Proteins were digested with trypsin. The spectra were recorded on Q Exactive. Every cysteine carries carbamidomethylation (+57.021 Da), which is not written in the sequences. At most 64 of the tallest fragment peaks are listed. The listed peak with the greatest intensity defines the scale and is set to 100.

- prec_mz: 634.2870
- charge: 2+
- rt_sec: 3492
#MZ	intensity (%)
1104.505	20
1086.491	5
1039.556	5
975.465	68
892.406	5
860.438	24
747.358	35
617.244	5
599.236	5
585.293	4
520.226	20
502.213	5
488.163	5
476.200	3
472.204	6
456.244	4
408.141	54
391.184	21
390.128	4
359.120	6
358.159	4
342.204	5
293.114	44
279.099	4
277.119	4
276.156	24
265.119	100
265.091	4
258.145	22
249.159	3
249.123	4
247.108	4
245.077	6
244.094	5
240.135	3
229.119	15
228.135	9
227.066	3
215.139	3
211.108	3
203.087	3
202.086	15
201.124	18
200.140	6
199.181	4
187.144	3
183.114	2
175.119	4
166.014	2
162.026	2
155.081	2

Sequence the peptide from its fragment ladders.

The precursor's neutral mass is 1266.559 Da, given m/z 634.2870 and charge 2+.

y ladder (C-terminus first), start = water + proton (19.018):
y2 276.156: +257.138 = a mass that would fit E + K, or R + T
y3 391.184: +115.028 = D
y4 520.226: +129.042 = E
y6 747.358: +227.132 = a mass that would fit A + R, or L/I + N, or Q + V
y7 860.438: +113.080 = L/I
y8 975.465: +115.027 = D
y9 1104.505: +129.040 = E
Step from the last y ion to MH+: 163.06 = Y

The b-ion series, read from the N-terminus, with a start of 1.007 (one proton):
b2 293.114: +292.107 = a mass that would fit E + Y
b3 408.141: +115.027 = D

The steps fix YEDL[227.132]ED[257.138], where a mass stands for residues that they leave open. I and L are not distinguished.

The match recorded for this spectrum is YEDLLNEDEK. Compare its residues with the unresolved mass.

LN accounts for the 227.132 gap (calc. 227.127).
EK accounts for the 257.138 gap (calc. 257.138).
Its calculated mass is 1266.562 Da, and the precursor gives 1266.559.

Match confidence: 0.99
Explained peaks: 265.12 is a2+ | 975.47 is y8+ | 408.14 is b3+ | 293.11 is b2+ | 747.36 is y6+ | 860.44 is y7+ | 276.16 is y2+ | 258.15 is y2-H2O+ | 391.18 is y3+ | 520.23 is y4+ | 1104.51 is y9+ | 201.12 is int DL-CO | 229.12 is int DL | 228.14 is int LN | 245.08 is int ED | 200.14 is int LN-CO | 359.12 is int NED | 472.20 is int LNED | 244.09 is int NE | 617.24 is y5-NH3+ | 488.16 is int NEDE | 1086.49 is y9-H2O+ | 502.21 is y4-H2O+ | 342.20 is int DLL | 358.16 is int EDL | 456.24 is int DLLN | 390.13 is b3-H2O+ | 227.07 is int ED-H2O